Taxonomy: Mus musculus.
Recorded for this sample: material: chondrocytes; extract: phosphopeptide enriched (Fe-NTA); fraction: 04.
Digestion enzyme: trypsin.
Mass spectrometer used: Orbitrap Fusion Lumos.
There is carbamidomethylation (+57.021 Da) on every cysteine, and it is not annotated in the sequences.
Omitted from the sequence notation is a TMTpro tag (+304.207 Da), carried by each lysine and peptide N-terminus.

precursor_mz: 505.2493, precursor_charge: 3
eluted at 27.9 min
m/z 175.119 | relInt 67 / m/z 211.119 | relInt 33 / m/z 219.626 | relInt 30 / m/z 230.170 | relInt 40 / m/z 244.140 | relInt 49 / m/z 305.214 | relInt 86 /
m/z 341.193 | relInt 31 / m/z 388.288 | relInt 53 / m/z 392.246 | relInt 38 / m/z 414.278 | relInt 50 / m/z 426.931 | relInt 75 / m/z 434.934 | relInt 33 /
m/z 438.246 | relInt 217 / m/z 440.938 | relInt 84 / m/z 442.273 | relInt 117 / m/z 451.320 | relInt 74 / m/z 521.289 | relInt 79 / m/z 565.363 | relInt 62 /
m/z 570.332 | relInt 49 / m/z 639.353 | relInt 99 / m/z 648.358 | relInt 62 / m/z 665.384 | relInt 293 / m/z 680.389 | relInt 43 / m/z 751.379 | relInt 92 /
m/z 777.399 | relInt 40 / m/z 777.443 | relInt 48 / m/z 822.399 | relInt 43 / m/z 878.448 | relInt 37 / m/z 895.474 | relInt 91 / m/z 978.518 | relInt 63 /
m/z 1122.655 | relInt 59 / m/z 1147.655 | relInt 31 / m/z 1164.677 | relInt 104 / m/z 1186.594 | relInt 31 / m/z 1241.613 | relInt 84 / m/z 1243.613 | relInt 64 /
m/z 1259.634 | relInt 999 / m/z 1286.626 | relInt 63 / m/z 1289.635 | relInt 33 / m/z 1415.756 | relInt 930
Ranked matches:
#1 SETEARPPS(+79.97)R 0.99
Formula: C53[13C]7H102N17[15N]2O24P; Theoretical neutral mass: 1512.7258 Da; Share of listed intensity explained: 25%; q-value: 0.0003; Measured neutral mass: 1512.726 Da; Order not fixed by the main ion series: T3-E4, A5-R6, P7-S9
Peak assignments:
665.384	y6-H3PO4
438.246	y4-H3PO4
751.379	b4
895.474	y8-H3PO4
305.214	whole tag
521.289	b2
175.119	y1
978.518	b6
244.140	y2-H3PO4
392.246	b1
341.193	y3-H3PO4
219.626	y4-H3PO4 2+